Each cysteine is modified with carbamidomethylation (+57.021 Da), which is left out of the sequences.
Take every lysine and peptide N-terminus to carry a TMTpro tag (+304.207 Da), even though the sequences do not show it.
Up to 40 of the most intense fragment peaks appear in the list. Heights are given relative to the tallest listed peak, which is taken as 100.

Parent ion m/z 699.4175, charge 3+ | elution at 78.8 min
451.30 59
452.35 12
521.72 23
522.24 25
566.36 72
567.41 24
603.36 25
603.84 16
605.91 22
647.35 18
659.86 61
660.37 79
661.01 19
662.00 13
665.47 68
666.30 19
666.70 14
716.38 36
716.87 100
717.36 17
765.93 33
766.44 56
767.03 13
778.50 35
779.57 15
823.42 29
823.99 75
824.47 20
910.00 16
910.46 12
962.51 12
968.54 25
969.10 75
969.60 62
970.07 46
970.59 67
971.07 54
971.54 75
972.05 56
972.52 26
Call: GNRLPAEYLLVDK - 99%
Modified residues: only the fixed ones; Calculated monoisotopic mass: 2095.2287 Da; Precursor mass error: +1.0 ppm; Explained intensity: 42%; Protein: Catalase-peroxidase (katG, A0A291Q0V3); Protein positions: 599-611; Organism: Streptomyces formicae; Neutral mass: 2095.231 Da
Marked peaks:
m/z 451.30: y(1)
m/z 452.35: y(1) isotope
m/z 522.24: b(7)++
m/z 566.36: y(2)
m/z 567.41: y(2) isotope
m/z 603.36: b(8)++
m/z 647.35: y(3)-H2O
m/z 660.37: b(9)++
m/z 665.47: y(3)
m/z 666.30: y(3) isotope
m/z 716.87: b(10)++
m/z 766.44: b(11)++
m/z 778.50: y(4)
m/z 779.57: y(4) isotope
m/z 823.42: b(12)++

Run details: Derived from Streptomyces formicae. Recorded for this sample: material: whole-cell biomass; medium: SFM agar; time: 5 days growth. Protease: trypsin. Fragmentation by CID; spectra measured on Orbitrap Eclipse. The fragment scans are low resolution (about ±0.5 m/z).